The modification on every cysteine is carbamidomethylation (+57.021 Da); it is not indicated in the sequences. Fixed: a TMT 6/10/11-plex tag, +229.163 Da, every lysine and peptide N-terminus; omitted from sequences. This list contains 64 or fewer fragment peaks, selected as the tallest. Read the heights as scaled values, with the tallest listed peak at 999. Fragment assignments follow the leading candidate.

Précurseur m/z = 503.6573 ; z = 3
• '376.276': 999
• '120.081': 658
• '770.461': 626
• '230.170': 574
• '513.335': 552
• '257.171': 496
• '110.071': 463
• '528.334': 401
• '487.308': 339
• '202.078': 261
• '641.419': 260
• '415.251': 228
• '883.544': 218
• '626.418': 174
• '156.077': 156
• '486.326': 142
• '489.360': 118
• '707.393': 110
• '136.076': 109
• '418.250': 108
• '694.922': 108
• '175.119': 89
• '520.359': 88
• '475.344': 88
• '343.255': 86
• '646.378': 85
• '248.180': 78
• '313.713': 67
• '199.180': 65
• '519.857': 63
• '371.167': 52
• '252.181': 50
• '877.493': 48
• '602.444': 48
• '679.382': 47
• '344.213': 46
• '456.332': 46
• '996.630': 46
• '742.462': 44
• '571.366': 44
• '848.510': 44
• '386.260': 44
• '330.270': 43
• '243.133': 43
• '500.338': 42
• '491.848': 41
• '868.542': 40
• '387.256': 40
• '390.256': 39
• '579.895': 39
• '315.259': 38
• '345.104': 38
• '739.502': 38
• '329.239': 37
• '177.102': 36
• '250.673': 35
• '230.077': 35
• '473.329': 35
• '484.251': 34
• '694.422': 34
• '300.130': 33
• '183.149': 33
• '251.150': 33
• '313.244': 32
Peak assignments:
| m/z | ion |
|---|---|
| 376.276 | y1 |
| 770.461 | b5 |
| 230.170 | whole tag |
| 513.335 | y2 |
| 257.171 | y2²⁺ |
| 110.071 | imm(H) |
| 528.334 | b3 |
| 641.419 | b4 |
| 415.251 | b2 |
| 883.544 | b6 |
| 626.418 | y3 |
| 313.713 | y3²⁺ |
| 344.213 | b1 |
| 996.630 | b7 |
| 742.462 | a5 |
| 243.133 | int. IE |
| 500.338 | a3 |
| 868.542 | y5 |
| 387.256 | a2 |
| 739.502 | y4 |
| 251.150 | int. LH |
Ranking:
- NAIIELLHK (99%)
PTMs: only the fixed ones
Elemental formula: C64[13C]8H123N15[15N]2O17
Calculated mass: 1507.9492 Da
Bond coverage: 8 of 8
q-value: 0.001
Residues whose order the peaks leave open: none

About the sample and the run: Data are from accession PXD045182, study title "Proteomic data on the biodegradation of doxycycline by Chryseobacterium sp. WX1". Derived from Chryseobacterium sp. P567. The protein sample was treated with trypsin for digestion. Data were collected with HCD fragmentation on Orbitrap Exploris 480.